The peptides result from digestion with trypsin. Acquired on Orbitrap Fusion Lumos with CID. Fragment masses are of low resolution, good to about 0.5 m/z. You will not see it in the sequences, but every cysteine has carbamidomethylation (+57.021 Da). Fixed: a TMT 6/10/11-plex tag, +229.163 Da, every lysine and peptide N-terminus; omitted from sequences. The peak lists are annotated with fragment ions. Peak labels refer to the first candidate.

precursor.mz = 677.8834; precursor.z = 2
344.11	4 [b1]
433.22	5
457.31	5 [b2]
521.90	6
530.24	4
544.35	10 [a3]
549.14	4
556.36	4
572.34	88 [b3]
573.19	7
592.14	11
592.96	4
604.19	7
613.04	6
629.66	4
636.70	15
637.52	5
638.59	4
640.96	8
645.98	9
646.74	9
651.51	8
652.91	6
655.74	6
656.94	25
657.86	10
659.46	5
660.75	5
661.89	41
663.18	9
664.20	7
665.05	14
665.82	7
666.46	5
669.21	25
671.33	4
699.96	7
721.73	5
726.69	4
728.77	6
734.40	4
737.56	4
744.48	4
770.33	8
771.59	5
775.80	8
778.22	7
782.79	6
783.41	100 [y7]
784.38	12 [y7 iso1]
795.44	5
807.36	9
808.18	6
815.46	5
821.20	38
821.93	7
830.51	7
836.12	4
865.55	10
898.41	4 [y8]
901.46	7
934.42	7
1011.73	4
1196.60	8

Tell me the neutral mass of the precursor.
Subtract 1.00728 from the m/z and multiply the result by 2: 1353.752 Da.

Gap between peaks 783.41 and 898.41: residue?
The spacing comes out at 115.00. That corresponds to aspartate (D), residue mass 115.03.

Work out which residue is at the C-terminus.
The residue is arginine (R).

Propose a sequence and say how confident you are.
NLDPLNNLGR
Confidence in the match: 95%

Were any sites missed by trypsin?
It has none.